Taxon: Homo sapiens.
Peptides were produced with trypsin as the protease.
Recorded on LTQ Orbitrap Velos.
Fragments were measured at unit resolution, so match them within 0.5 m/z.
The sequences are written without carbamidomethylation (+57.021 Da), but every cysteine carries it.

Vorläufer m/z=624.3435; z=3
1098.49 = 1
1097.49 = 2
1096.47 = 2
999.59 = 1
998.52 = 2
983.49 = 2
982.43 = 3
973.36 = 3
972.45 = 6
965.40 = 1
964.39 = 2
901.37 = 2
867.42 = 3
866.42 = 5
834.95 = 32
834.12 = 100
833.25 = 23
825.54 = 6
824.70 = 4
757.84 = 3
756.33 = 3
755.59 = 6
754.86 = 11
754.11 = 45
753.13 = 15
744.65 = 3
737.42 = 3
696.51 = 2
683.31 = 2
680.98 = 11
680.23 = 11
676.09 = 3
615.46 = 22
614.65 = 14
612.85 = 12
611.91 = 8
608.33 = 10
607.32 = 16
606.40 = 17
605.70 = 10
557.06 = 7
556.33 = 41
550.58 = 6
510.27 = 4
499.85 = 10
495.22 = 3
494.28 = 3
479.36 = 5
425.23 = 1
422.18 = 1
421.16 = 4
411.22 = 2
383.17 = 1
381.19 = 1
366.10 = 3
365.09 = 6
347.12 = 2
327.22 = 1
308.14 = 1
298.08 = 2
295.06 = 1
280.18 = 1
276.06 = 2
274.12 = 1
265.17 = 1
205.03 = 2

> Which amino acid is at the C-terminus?
The residue is lysine (K).

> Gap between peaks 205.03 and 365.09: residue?
The residue matching the gap of 160.06 is cysteine (C) with carbamidomethylation, residue mass 160.03.

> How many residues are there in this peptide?
15 residues in total.

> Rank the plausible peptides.
* GFCFITFK[+4.0251]EEEPVK[+4.0251]K[+4.0251] (99%)

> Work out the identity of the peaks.
205.03 b2, 365.09 b3, 479.36 y4, 499.85 y8^2+, 556.33 y13^3+, 605.70 y14^3+, 680.23 y11^2+, 737.42 y6, 754.11 y12^2+, 834.12 y13^2+, 866.42 y7, 867.42 y7 iso1

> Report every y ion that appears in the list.
y4, y6, y7, y8, y11, y12, y13 and y14.

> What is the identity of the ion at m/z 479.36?
The peak at m/z 479.36 is the ion y4, which here means the last 4 residues (PVKK), charge 1+.

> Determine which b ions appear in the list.
b2 and b3.